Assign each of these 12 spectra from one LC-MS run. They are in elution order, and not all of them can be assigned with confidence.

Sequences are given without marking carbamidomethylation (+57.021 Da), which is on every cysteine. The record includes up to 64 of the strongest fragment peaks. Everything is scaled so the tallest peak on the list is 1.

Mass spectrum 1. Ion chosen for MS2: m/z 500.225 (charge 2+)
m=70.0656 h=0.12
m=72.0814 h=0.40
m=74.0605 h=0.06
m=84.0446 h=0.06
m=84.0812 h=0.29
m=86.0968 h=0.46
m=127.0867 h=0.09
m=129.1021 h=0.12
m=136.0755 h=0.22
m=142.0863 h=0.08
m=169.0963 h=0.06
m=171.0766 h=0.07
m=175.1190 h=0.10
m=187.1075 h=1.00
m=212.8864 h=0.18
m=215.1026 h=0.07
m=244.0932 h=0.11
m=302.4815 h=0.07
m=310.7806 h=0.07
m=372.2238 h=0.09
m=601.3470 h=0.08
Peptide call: unknown
Measured neutral mass: 998.435 Da

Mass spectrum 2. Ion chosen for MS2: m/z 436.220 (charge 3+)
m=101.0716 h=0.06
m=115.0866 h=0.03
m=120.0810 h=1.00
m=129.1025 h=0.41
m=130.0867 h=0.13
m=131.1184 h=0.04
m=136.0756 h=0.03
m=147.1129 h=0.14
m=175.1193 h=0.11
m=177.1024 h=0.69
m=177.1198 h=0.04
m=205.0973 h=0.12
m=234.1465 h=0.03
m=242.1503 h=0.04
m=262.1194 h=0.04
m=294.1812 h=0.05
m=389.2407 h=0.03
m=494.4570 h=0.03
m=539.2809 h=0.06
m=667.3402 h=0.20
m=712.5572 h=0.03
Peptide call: no reliable match
Measured neutral mass: 1305.638 Da

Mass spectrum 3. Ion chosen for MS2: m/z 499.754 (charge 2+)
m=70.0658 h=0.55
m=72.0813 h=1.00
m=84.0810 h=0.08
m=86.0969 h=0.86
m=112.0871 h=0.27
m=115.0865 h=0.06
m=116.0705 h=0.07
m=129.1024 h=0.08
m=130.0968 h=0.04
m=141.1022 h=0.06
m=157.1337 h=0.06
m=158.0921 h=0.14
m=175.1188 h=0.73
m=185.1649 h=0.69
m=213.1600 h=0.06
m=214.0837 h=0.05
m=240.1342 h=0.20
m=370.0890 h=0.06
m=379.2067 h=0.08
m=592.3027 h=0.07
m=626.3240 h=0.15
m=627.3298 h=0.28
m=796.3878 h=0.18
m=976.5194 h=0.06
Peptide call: unknown
Measured neutral mass: 997.493 Da

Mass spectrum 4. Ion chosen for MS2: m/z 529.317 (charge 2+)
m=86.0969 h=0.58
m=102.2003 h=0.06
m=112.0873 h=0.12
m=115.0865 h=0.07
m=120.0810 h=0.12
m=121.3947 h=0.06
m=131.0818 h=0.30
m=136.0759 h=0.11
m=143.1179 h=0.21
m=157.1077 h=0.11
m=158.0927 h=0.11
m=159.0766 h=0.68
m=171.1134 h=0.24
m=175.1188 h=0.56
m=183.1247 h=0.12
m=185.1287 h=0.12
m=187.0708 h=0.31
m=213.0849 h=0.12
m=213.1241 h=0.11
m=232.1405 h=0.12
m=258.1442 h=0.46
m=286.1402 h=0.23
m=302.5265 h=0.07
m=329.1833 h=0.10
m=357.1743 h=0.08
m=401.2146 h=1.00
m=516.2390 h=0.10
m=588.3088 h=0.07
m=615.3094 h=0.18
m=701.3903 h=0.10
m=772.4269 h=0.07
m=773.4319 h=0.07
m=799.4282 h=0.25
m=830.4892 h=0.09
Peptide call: unassigned
Measured neutral mass: 1056.619 Da
Several fragments fit a peptide of similar m/z: DAVALVQEGR, 2+, precursor 529.29. Ions: y_1 175.1188, b_2 187.0708, y_2 232.1405, b_3 286.1402, b_4 357.1743, y_5 588.3088, y_6 701.3903, y_7 772.4269

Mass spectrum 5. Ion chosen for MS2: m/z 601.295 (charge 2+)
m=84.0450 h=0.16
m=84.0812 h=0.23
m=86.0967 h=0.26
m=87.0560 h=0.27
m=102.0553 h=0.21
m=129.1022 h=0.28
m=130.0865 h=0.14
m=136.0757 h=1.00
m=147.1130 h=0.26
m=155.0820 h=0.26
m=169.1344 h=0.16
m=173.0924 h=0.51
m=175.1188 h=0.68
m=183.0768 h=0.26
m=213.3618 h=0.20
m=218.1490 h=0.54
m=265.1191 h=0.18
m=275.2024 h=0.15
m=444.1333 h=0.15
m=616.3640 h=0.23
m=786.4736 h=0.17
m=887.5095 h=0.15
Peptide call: unassigned
Measured neutral mass: 1200.575 Da

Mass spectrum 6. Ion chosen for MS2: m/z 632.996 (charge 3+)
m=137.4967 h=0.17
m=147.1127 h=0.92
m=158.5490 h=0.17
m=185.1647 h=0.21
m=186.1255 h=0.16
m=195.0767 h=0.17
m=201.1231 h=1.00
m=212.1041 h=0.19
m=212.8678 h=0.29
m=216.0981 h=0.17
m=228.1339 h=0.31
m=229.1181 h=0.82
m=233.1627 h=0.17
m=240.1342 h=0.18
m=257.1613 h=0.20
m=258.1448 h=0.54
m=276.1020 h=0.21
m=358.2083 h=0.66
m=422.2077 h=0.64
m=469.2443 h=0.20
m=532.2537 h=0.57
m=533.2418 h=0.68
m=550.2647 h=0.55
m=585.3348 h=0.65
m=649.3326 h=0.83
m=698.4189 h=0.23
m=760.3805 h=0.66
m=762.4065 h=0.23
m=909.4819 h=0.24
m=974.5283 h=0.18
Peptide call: LKETSSNVEFLVQM[+15.9949]QK - highly likely
Explained intensity: 83%; Measured neutral mass: 1895.966 Da
Explained peaks:
* 147.1127 = y_1
* 201.1231 = internal VE-CO
* 228.1339 = internal VQ
* 229.1181 = internal VE
* 257.1613 = y_2-H2O
* 258.1448 = y_2-NH3
* 276.1020 = internal QM[+15.9949]
* 358.2083 = y_3-CH4SO
* 422.2077 = y_3
* 532.2537 = y_4-H2O
* 533.2418 = y_4-NH3
* 550.2647 = y_4
* 585.3348 = y_5-CH4SO
* 649.3326 = y_5
* 698.4189 = y_6-CH4SO
* 760.3805 = b_7
* 762.4065 = y_6
* 909.4819 = y_7
* 974.5283 = y_8-CH4SO

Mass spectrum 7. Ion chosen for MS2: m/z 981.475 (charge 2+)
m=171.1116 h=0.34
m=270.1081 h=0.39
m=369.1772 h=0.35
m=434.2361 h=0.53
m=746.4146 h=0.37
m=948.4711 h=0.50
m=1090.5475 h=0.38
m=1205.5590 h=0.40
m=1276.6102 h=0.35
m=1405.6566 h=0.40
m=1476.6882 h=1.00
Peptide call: VADTVAEADAASDQALASTR - highly likely
Explained intensity: 84%; Measured neutral mass: 1960.935 Da
Explained peaks:
* 171.1116 = b_2
* 369.1772 = b_4-H2O
* 434.2361 = y_4
* 746.4146 = y_7
* 948.4711 = y_9
* 1090.5475 = y_11
* 1276.6102 = y_13
* 1405.6566 = y_14
* 1476.6882 = y_15

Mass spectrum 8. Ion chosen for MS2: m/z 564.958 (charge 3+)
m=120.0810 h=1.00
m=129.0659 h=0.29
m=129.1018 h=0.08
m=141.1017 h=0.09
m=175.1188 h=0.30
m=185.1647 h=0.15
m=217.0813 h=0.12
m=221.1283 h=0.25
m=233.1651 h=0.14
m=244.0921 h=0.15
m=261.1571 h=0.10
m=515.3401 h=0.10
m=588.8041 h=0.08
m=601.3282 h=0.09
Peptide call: AGDTFIVTEEDRLAR - highly likely
Explained intensity: 78%; Measured neutral mass: 1691.852 Da
Explained peaks:
* 120.0810 = Imm-F
* 129.0659 = b_2
* 175.1188 = y_1
* 217.0813 = internal DT
* 233.1651 = internal FI-CO
* 244.0921 = b_3
* 261.1571 = internal FI
* 515.3401 = y_4
* 601.3282 = y_10(2+)

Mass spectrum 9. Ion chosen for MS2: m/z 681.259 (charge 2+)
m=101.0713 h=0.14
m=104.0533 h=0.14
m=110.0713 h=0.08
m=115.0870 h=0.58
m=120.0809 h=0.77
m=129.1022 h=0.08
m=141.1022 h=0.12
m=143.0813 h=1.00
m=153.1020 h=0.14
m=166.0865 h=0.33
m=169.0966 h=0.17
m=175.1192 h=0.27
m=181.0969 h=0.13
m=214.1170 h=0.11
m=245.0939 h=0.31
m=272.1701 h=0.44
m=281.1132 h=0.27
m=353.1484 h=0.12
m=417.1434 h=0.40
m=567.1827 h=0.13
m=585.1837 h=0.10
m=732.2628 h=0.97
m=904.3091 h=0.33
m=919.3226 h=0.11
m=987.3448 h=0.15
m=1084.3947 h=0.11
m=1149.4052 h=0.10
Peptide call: none found
Measured neutral mass: 1360.503 Da

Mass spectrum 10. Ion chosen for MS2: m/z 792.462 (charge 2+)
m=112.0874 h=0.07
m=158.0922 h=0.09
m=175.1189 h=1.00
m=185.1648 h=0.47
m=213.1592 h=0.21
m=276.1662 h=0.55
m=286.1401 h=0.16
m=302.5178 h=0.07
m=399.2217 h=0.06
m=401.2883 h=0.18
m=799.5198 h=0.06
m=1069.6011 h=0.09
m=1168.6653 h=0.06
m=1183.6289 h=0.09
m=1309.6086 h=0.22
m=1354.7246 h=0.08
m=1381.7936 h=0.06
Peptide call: IVGEVTADRLEILR - highly likely
Explained intensity: 74%; Measured neutral mass: 1582.909 Da
Explained peaks:
* 112.0874 = Imm-R-NH3
* 158.0922 = y_1-NH3
* 175.1189 = y_1
* 185.1648 = a_2
* 213.1592 = b_2
* 286.1401 = internal VGE
* 399.2217 = b_4
* 401.2883 = y_3
* 799.5198 = y_6
* 1069.6011 = y_9-NH3
* 1168.6653 = y_10-NH3
* 1183.6289 = b_11
* 1354.7246 = y_12-NH3

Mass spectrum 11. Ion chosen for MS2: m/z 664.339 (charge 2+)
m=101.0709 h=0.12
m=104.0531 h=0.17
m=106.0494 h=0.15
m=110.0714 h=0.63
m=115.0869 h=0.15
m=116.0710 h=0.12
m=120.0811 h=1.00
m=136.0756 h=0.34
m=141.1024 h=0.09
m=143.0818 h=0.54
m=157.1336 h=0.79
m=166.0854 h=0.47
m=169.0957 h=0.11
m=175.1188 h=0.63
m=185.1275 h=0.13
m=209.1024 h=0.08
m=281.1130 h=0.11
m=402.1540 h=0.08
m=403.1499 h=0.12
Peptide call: no peptide assigned
Measured neutral mass: 1326.663 Da

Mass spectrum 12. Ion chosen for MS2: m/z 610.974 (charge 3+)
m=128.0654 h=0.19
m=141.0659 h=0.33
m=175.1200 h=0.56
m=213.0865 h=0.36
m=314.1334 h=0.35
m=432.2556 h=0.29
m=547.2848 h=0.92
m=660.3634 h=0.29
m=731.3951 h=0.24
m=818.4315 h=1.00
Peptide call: ADPDTLAETVSAIDASVR - highly likely
Explained intensity: 89%; Measured neutral mass: 1829.900 Da
Explained peaks:
* 175.1200 = y_1
* 213.0865 = internal DP
* 314.1334 = internal PDT
* 432.2556 = y_4
* 547.2848 = y_5
* 660.3634 = y_6
* 731.3951 = y_7
* 818.4315 = y_8

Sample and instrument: This one is from Microbacterium sp. LEw-1055. The sample: strain: Viu22. Enzymatic digestion was performed using trypsin. MS instrument: Q Exactive HF.